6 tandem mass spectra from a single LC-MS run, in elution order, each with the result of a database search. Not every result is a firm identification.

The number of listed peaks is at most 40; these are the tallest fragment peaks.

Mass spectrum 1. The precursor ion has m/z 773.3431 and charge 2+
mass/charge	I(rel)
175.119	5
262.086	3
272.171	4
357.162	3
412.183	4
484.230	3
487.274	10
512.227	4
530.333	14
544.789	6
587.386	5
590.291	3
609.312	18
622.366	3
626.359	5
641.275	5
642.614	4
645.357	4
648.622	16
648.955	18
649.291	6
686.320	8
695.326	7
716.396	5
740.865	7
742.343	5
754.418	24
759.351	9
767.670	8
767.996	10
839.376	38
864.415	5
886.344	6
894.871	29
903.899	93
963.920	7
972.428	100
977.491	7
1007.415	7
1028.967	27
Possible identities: unknown
Part of the spectrum fits: C(cam)TLHEC(cam)QGDEDRTADELLR [z=3] - y1 175.12, b2 262.09, b4 512.23, y4 530.33, b5 641.28, y5 645.36, y6 716.40

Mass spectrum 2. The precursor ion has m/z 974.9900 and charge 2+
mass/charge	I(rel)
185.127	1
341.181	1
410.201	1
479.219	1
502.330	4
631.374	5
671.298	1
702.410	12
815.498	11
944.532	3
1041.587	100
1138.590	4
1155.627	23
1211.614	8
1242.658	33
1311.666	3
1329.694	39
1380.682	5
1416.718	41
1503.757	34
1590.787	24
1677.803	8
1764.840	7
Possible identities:
- SNPAYADRLISEVSSSPR - speculative
Explained peaks:
  1416.72 b13
  1503.76 b14
  1590.79 b15
  1677.80 b16

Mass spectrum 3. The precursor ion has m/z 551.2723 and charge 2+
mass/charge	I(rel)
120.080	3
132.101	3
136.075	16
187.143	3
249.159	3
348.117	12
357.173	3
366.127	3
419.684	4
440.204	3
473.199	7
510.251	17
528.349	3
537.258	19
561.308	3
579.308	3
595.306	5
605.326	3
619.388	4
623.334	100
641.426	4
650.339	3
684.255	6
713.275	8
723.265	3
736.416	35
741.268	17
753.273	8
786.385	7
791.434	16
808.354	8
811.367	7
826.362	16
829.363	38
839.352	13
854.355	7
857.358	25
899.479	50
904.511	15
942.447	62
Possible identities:
- KFKDC(cam)EFK - speculative
Explained peaks:
  826.36 y6
  808.35 b6
  120.08 imm(F)

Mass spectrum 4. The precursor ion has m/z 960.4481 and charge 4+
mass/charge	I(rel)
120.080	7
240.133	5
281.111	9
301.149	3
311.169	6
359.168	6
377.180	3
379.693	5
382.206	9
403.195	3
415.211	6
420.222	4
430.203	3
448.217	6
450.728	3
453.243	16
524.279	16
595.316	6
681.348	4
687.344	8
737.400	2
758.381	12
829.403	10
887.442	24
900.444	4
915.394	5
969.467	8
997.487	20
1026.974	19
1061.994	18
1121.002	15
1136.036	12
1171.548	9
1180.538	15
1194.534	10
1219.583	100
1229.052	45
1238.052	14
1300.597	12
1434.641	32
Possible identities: no confident match

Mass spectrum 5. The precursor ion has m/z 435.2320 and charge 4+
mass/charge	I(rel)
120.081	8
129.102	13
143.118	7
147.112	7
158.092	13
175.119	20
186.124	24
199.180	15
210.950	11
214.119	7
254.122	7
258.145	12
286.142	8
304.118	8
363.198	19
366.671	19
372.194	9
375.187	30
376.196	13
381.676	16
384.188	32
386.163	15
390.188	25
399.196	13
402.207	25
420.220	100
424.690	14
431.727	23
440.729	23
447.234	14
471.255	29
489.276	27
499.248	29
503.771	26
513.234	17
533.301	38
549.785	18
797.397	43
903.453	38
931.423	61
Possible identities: unassigned

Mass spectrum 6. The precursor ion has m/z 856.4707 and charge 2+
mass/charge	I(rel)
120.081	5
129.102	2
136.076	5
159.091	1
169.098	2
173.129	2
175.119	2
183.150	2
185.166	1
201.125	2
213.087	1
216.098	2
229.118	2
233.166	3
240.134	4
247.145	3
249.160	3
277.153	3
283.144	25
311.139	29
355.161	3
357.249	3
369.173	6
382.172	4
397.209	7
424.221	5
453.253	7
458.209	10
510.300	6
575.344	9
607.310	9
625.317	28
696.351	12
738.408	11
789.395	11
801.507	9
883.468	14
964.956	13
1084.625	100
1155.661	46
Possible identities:
- FYFVAPADLLDILSK - good
Molecular formula: C84H126N16O22; Bonds covered: 6 of 14; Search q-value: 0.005; Residues whose order the peaks leave open: F1-Y2, P6-D8, D11-K15
Explained peaks:
  575.34 y5
  801.51 y7
  1084.63 y10
  1155.66 y11
  311.14 b2
  458.21 b3
  129.10 y1-H2O
  283.14 a2
  169.10 internal AP
  173.13 internal LS-CO
  201.13 internal LS
  229.12 internal DL
  240.13 internal APA
  247.15 internal FV
  355.16 internal APAD
  397.21 internal PADL
  625.32 internal PADLLD
  120.08 imm(F)
  136.08 imm(Y)

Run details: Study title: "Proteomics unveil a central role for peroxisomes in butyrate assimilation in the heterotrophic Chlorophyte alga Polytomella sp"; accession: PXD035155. Organism: Polytomella sp. SAG 198.80. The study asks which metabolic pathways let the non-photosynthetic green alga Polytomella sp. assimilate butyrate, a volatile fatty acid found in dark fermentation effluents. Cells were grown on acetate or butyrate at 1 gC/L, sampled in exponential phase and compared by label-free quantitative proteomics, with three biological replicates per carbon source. Total cell proteins stacked in 12% SDS-PAGE, in-gel trypsin digestion; nanoLC-MS/MS on Ultimate 3000 RSLCnano with C18 column (80 min gradient) and Q Exactive HF; label-free MS1 quantification. Conditions of this sample: strain: SAG 198.80; material: cells; medium: HAP medium with acetate (1 gC/L); time: exponential growth phase. Peptides were generated by digestion with trypsin. The instrument used was Q Exactive HF.